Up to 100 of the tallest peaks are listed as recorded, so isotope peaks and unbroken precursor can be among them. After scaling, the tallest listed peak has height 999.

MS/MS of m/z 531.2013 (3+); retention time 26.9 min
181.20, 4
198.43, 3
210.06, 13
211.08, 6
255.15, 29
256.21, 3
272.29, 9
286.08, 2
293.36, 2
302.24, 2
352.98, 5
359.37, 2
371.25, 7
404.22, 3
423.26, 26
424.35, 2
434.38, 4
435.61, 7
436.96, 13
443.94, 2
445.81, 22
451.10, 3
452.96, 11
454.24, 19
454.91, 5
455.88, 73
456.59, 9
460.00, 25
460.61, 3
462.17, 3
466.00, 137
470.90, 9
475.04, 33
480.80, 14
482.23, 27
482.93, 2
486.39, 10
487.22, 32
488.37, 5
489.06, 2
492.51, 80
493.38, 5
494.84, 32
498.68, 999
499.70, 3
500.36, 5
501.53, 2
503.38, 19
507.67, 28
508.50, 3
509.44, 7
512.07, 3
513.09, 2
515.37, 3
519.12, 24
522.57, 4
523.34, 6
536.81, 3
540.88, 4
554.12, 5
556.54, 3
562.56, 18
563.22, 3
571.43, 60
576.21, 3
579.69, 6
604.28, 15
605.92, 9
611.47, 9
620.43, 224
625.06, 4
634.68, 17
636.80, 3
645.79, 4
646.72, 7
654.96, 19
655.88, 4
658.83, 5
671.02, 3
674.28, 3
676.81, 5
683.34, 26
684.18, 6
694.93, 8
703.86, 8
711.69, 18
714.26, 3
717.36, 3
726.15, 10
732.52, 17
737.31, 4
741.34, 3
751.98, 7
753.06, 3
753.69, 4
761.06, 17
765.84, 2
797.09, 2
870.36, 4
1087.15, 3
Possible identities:
1. AGGS[Phospho]PAS[Phospho]YHGSTSPR (confidence 75%)
2. AGGS[Phospho]PASYHGSTS[Phospho]PR (confidence 10%)
3. AGGS[Phospho]PASY[Phospho]HGSTSPR (confidence 5%)
4. AGGS[Phospho]PASYHGS[Phospho]TSPR (confidence 5%)
Protein: Epsin-2 (Epn2, Q8CHU3)
Neutral mass: 1590.582 Da
Peak annotations (top candidate): y4 = 460.00, y11²⁺ = 620.43, y14³⁺ +GGS[Phospho] = 507.67, b9²⁺ = 494.84, y9-H3PO4²⁺ = 487.22, y11-H3PO4²⁺ = 571.43, y13-H3PO4²⁺ = 683.34, y13-H3PO4³⁺ = 455.88, y14-H3PO4³⁺ = 475.04, b6-H3PO4 = 423.26, b9-H3PO4²⁺ = 445.81, precursor-H3PO4³⁺ = 498.68, b6-H3PO4 13C = 424.35

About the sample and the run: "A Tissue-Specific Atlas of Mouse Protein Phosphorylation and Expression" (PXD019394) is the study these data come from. Species: Mus musculus. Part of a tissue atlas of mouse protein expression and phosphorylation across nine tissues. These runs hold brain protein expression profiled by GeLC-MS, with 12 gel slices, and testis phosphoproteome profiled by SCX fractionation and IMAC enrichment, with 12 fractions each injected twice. Experimental condition: run type: fraction series; material: testis; extract: phosphopeptides, SCX-IMAC enrichment; fraction: 5. The digest was prepared with trypsin. MS/MS on LTQ Orbitrap, fragmentation by CID. The fragment scans are low resolution (about ±0.5 m/z).